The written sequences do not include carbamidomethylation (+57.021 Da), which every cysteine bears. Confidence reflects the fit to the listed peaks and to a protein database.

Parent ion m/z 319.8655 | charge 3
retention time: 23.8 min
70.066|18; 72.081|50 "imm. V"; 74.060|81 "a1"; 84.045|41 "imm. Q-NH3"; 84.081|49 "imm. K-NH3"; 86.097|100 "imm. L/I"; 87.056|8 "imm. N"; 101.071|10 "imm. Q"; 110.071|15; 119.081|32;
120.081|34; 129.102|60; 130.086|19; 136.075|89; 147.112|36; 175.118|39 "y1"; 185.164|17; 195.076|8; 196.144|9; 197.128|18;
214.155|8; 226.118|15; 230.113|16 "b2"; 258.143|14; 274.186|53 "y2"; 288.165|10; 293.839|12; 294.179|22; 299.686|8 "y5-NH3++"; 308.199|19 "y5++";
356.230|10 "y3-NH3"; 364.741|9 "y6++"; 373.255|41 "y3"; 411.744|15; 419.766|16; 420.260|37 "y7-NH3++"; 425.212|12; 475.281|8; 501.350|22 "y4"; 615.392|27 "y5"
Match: TQINKVVR
Reliability: near certain
PTMs: none
Precursor error: -2.1 ppm
Stretches of unproven order: T1-Q2

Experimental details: The sample comes from Saccharomyces cerevisiae. Conditions of this sample: strain: S288c (ATCC 204508); material: tryptic digest of whole cells with spiked-in protein digests; spike-in mixture: sample 1. Peptides were produced with trypsin as the protease. Recorded with HCD fragmentation (instrument: Q Exactive).